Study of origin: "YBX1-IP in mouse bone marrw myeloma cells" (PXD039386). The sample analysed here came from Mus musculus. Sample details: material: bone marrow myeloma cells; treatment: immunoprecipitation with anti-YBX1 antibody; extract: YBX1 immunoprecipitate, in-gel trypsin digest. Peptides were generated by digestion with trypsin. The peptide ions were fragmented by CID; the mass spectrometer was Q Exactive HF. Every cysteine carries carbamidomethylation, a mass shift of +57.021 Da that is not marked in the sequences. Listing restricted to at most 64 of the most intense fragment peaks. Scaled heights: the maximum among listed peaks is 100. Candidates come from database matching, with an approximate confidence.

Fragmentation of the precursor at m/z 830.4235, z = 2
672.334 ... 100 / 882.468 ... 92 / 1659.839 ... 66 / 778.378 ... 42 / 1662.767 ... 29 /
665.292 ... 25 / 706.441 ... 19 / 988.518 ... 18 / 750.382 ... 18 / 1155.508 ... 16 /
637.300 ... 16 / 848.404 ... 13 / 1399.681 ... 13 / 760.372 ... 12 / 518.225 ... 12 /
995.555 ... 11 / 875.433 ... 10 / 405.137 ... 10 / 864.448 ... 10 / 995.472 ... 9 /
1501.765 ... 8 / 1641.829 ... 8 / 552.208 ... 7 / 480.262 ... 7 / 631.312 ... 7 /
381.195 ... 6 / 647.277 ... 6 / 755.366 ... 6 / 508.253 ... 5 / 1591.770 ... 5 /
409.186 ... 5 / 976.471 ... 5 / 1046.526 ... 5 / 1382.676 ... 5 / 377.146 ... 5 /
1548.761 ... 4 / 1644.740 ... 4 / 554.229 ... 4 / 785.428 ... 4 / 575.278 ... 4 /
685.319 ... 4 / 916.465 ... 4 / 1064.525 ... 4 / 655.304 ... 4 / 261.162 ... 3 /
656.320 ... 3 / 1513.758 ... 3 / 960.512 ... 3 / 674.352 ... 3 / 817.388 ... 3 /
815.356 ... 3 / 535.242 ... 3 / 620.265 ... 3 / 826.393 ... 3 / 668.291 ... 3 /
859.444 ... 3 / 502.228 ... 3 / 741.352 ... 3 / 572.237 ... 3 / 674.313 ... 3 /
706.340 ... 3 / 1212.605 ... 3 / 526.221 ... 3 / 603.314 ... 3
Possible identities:
  FLSN[-17.0265]GYIPIPGQQDK, 70%
  other, 30%
Neutral mass: 1658.832 Da
Fragment ions: 672.334 y6, 882.468 y8, 1659.839 p, 778.378 b7, 665.292 b6, 988.518 b9, 750.382 a7, 637.300 a6, 1399.681 y13, 760.372 b7-H2O, 995.555 y9, 875.433 b8, 864.448 y8-H2O, 647.277 b6-H2O, 1382.676 y13-NH3, 785.428 y7, 575.278 y5, 655.304 y6-NH3, 261.162 b2, 1513.758 b14, 502.228 b5